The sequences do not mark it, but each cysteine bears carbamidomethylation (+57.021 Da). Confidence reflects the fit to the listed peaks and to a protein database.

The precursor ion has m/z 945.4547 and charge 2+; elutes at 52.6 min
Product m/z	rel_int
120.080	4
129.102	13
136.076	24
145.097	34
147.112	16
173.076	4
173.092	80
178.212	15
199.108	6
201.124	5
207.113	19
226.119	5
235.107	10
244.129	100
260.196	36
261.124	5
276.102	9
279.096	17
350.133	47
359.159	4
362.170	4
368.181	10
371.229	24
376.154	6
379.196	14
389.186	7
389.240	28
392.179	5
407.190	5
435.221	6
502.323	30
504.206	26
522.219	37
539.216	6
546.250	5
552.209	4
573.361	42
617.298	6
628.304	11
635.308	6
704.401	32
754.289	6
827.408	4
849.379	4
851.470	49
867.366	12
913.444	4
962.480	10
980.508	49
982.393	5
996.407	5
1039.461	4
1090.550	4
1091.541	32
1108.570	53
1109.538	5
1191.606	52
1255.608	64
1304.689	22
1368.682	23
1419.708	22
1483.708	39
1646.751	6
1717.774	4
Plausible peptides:
1) TAAYDIM(+15.99)QEFMALELK - 0.99
Mods: oxidation on M7
Elemental formula: C84H132N18O27S2
Error: -0.1 ppm
Explained intensity: 90%
Bonds covered: 14 of 15
Precursor neutral mass: 1888.895 Da
Assignments:
244.129,b3
173.092,b2
1255.608,y10
1108.570,y9
1191.606,y10-CH4SO
851.470,y7
980.508,y8
350.133,int AYD
573.361,y5
1483.708,y12
522.219,b5
260.196,y2
145.097,a2
704.401,y6
1091.541,y9-NH3
502.323,y4
389.240,y3
504.206,b5-H2O
371.229,y3-H2O
136.076,Imm-Y
1368.682,y11
1304.689,y11-CH4SO
1419.708,y12-CH4SO
207.113,int AY-CO
279.096,int YD
147.112,y1
379.196,a4
129.102,y1-H2O
628.304,y10++
235.107,int AY
276.102,int M(+15.99)Q
389.186,b4-H2O
376.154,int DIM(+15.99)
635.308,b6
539.216,int YDIM(+15.99)
617.298,b6-H2O
407.190,b4
261.124,int IM(+15.99)
392.179,int YDI
226.119,b3-H2O
552.209,int M(+15.99)QEF
1090.550,y9-H2O
913.444,precursor-CH4SO++
120.080,Imm-F

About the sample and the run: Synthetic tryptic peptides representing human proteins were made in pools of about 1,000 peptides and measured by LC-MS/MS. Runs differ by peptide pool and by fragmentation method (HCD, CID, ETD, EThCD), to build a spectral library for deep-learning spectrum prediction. Experimental condition: run type: standard; material: synthetic tryptic peptide pool. Which instrument and fragmentation? Orbitrap Fusion ETD and HCD. The sample consists of synthetic peptides.